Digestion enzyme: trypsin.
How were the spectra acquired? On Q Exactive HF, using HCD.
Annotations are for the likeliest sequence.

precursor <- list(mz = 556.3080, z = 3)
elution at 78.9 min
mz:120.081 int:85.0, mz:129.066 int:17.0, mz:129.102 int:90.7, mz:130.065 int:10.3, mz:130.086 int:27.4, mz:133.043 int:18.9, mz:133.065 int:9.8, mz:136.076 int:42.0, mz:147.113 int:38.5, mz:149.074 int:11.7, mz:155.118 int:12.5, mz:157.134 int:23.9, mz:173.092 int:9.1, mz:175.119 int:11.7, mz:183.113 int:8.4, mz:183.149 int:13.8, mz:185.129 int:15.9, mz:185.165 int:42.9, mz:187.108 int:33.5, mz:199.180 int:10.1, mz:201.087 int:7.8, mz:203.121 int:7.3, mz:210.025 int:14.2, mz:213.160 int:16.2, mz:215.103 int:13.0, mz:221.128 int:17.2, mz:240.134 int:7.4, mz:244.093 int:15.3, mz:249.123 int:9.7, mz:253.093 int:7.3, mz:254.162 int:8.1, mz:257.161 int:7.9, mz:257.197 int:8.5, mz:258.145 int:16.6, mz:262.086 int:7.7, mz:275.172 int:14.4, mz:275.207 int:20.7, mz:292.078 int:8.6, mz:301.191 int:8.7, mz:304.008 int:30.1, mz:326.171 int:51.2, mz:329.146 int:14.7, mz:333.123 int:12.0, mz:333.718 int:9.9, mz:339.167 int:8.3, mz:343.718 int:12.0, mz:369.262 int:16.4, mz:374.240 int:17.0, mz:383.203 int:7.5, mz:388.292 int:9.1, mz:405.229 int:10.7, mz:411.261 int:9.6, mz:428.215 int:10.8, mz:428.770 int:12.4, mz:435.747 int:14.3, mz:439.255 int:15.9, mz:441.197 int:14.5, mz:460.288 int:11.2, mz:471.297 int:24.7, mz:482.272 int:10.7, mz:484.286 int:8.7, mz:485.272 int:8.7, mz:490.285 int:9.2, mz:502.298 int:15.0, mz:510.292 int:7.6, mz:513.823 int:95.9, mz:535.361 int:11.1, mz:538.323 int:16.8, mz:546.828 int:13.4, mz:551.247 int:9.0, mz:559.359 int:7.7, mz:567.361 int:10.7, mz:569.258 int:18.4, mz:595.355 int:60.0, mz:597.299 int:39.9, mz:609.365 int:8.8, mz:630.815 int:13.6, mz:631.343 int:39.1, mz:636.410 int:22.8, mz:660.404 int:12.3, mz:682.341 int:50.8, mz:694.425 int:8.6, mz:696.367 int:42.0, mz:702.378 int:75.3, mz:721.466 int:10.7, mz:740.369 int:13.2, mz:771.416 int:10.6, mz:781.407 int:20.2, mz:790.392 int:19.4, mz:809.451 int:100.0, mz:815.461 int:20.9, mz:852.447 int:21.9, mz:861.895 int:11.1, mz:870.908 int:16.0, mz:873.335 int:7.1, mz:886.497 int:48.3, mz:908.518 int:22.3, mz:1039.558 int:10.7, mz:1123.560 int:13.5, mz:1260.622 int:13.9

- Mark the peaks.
  147.113,y1 +K
275.172,y2 +Q
374.240,y3 +V
502.298,y4 +Q
631.343,y5 +E
702.378,y6 +A
815.461,y7 +L
886.497,y8 +A
129.066,b2 +AG
244.093,b3 +D
569.258,b6 +PLD
682.341,b7 +L
781.407,b8 +V
852.447,b9 +A
129.102,y1-H2O
130.086,y1-NH3
257.161,y2-H2O
258.145,y2-NH3
485.272,y4-NH3
484.286,y9-H2O 2+
551.247,b6-H2O
326.171,internal DPL
329.146,internal AEQ
428.215,internal AEQV
439.255,internal PLDL
441.197,internal DPLD
538.323,internal PLDLV
609.365,internal PLDLVA

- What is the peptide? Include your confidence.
  - AGDPLDLVALAEQVQK (99%)
Probably mixed in: LVRPEVDVMC(+57.02)TAFHDNEETFLKK, 5+, precursor 556.48. Ions: b2 213.160, y2 275.207, b3 369.262, y3 388.292, y4 535.361, b5 595.355, y5 636.410, b6 694.425, b7 809.451, b8 908.518, b9 1039.558, y9 1123.560, y10 1260.622